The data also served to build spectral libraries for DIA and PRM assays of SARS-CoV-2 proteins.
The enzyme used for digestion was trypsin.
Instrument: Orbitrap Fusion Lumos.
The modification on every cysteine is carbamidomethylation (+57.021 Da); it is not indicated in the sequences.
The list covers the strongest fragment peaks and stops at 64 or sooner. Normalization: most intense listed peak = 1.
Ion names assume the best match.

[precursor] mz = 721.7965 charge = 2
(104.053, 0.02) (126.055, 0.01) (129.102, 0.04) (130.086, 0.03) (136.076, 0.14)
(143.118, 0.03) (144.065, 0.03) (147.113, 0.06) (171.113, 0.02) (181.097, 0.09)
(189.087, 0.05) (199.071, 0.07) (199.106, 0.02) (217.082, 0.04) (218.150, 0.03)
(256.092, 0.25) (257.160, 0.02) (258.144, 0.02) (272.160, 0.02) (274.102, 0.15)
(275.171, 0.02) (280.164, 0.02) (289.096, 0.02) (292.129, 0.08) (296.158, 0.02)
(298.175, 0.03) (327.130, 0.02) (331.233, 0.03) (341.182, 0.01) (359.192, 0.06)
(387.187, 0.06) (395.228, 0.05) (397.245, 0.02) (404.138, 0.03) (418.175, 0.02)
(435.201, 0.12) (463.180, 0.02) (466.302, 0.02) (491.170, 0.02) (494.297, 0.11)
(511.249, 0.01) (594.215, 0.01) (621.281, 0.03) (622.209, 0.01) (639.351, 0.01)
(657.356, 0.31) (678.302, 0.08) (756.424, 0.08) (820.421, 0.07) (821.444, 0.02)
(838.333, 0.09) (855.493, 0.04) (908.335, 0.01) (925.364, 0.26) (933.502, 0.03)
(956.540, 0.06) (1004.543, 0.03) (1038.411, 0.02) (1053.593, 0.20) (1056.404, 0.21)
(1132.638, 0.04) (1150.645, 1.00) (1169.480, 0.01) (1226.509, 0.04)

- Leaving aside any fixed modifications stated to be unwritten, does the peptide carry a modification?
  Negative.

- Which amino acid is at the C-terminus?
  Lysine (K).

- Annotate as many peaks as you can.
  104.053 -> Imm-M, 129.102 -> y1-H2O, 130.086 -> y1-NH3, 147.113 -> y1, 189.087 -> a2, 199.071 -> b2-H2O, 217.082 -> b2, 256.092 -> b3-H2O, 257.160 -> y2-H2O, 258.144 -> y2-NH3, 272.160 -> internal TGL, 274.102 -> b3, 275.171 -> y2, 359.192 -> a4, 387.187 -> b4, 404.138 -> internal CGW, 418.175 -> y3-NH3, 435.201 -> y3, 491.170 -> internal SCGW, 621.281 -> y4, 678.302 -> y5, 838.333 -> y6, 908.335 -> y7-NH3, 925.364 -> y7, 1056.404 -> y8, 1169.480 -> y9, 1226.509 -> y10

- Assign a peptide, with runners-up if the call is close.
  1. DTGLMSCGWCQK | near certain

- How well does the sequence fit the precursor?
  The theoretical value, m/z 721.7967, yields a relative error of -0.3 ppm.

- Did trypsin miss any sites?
  None present.

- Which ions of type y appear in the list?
  y1, y2, y3, y4, y5, y6, y7, y8, y9 and y10.